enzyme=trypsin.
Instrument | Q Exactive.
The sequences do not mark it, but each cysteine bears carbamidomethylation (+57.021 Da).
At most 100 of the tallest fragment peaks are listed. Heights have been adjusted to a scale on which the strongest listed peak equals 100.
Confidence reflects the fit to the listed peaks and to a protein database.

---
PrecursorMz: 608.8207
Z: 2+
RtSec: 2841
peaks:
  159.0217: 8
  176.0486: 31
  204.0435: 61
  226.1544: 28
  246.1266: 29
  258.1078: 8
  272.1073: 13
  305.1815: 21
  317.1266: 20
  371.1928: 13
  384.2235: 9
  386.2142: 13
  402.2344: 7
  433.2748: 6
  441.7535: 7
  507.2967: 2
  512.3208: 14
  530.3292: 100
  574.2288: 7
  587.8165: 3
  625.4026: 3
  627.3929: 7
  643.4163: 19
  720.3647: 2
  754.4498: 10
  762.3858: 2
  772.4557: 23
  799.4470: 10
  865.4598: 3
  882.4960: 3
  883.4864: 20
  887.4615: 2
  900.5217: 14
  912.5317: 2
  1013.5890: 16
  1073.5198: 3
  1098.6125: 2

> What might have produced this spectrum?
#1 (carb)-CLQEIPKGTK (probable)

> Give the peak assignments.
305.1815  y3
433.2748  y4
530.3292  y5
643.4163  y6
772.4557  y7
900.5217  y8
1013.5890  y9
507.2967  y9^2+
204.0435  b1
317.1266  b2
574.2288  b4
512.3208  y5-18
625.4026  y6-18
754.4498  y7-18
882.4960  y8-18
883.4864  y8-17
441.7535  y8-18^2+
176.0486  a1
226.1544  int PK
258.1078  int QE
371.1928  int LQE
384.2235  int PKGT

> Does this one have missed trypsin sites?
The chain stayed uncut after K7, which makes 1.

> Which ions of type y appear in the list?
y3, y4, y5, y6, y7, y8 and y9.

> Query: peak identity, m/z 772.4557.
The ion at m/z 772.4557 is y7, corresponding to the last 7 residues (EIPKGTK), charge 1+.

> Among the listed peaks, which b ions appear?
b1, b2 and b4.